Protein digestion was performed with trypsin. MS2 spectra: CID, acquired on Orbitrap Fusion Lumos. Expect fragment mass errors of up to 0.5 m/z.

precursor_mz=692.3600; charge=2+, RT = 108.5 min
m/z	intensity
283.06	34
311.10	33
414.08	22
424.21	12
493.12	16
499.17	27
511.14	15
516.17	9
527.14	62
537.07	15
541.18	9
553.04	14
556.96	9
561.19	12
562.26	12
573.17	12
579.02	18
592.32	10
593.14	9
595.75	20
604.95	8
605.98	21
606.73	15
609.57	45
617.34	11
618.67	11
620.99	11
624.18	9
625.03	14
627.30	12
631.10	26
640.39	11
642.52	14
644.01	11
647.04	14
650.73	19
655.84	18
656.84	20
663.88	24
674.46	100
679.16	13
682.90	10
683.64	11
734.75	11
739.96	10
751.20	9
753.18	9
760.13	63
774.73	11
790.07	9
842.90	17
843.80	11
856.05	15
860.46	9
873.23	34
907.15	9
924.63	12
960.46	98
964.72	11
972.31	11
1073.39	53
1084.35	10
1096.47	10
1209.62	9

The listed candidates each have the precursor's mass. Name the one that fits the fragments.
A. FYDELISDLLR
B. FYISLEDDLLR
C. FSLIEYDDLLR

Option B. In terms of matched b and y ions, the counts are 7 for A, 15 for B and 6 for C.

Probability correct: 0.99
Assigned peaks: 283.06 = a2 | 311.10 = b2 | 424.21 = b3 | 493.12 = b4-H2O | 499.17 = y4-NH3 | 511.14 = b4 | 516.17 = y4 | 618.67 = y10++ | 624.18 = b5 | 631.10 = y5 | 753.18 = b6 | 760.13 = y6 | 873.23 = y7 | 960.46 = y8 | 1073.39 = y9 | 1096.47 = b9 | 1209.62 = b10